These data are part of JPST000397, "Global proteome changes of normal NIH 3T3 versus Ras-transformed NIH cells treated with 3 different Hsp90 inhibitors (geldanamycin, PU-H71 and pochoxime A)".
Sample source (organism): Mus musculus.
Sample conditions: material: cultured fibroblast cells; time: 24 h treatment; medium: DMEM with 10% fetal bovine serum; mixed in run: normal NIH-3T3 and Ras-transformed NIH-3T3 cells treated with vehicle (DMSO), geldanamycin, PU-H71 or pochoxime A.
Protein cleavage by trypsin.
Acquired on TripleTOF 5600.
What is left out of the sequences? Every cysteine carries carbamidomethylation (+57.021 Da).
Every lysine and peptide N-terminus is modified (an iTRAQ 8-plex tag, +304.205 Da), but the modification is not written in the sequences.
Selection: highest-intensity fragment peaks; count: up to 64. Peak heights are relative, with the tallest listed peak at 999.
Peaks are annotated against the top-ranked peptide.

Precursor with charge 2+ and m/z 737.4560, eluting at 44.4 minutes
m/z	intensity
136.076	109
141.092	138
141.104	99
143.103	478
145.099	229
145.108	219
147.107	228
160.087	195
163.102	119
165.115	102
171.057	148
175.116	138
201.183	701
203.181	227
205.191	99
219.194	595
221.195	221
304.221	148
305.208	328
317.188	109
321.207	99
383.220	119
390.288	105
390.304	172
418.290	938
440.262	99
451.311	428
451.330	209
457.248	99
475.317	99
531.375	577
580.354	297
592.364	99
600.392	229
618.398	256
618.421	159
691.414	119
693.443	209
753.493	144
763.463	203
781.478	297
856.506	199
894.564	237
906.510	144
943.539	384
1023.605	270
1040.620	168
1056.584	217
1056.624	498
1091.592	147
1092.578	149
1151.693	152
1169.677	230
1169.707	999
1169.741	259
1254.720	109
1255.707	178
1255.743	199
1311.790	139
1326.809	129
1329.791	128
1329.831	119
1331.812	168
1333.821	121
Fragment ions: Y immonium 136.08, a1+ 390.30, b1+ 418.29, y1+ 451.31, b2+ 531.38, y2+ 580.35, b3-H2O+ 600.39, b3+ 618.42, y3+ 693.44, b4-H2O+ 763.46, b4+ 781.48, y4+ 856.51, b5+ 894.56, y5+ 943.54, b6+ 1023.61, y6+ 1056.62
Hits:
#1 LLSYLEK (0.75)
#2 LISYLEK (0.10)
#3 ILSYLEK (0.10)
The sequence fits with Ile and with Leu.
Precursor neutral mass: 1472.897 Da